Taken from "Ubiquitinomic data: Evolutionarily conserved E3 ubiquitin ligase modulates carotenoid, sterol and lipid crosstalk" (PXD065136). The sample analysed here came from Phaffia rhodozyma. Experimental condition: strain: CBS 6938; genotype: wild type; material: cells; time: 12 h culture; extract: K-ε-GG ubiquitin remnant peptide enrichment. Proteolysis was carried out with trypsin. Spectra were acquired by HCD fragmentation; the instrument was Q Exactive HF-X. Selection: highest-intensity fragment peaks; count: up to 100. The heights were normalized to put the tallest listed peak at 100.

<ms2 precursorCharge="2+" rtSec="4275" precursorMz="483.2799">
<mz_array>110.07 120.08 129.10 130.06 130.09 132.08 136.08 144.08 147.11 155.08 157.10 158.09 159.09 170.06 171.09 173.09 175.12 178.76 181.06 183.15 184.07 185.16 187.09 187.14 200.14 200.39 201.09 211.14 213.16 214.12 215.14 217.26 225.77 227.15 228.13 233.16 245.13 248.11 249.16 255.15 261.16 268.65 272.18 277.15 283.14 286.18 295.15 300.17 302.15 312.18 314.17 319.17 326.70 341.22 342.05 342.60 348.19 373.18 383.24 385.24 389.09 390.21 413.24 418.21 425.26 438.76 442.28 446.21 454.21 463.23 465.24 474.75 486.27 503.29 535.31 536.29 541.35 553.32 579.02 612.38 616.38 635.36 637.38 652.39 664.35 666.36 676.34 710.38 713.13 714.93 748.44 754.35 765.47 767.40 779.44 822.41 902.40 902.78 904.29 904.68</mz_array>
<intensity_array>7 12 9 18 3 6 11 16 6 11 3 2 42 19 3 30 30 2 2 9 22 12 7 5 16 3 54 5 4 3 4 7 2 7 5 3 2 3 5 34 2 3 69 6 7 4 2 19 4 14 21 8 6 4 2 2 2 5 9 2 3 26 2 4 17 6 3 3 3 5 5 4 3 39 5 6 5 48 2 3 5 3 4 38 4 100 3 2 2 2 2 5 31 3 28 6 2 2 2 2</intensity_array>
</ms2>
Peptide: AELVQLHR
Estimated confidence: very high, 99%
Modified residues: none
Elemental formula: C42H72N14O12
Monoisotopic mass: 964.5454 Da
Mass error: -0.2 ppm
Explained intensity: 32%
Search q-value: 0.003
Source protein: Kelch repeat-containing proteins (A0A0F7SWA7)
Protein positions: 1104-1111
Taxon: Phaffia rhodozyma
Observed mass: 964.545 Da
Termini: one end was not made by the enzyme
Interpreted peaks: 110.07 imm(H); 158.09 y1-NH3; 173.09 a2; 175.12 y1; 201.09 b2; 268.65 y4-NH3²⁺; 286.18 a3; 295.15 y2-NH3; 312.18 y2; 314.17 b3; 326.70 y5²⁺; 341.22 int(LVQ); 383.24 y6²⁺; 385.24 a4; 413.24 b4; 425.26 y3; 438.76 y7-H2O²⁺; 535.31 y4-H2O; 536.29 y4-NH3; 553.32 y4; 635.36 y5-NH3; 652.39 y5; 748.44 y6-NH3; 765.47 y6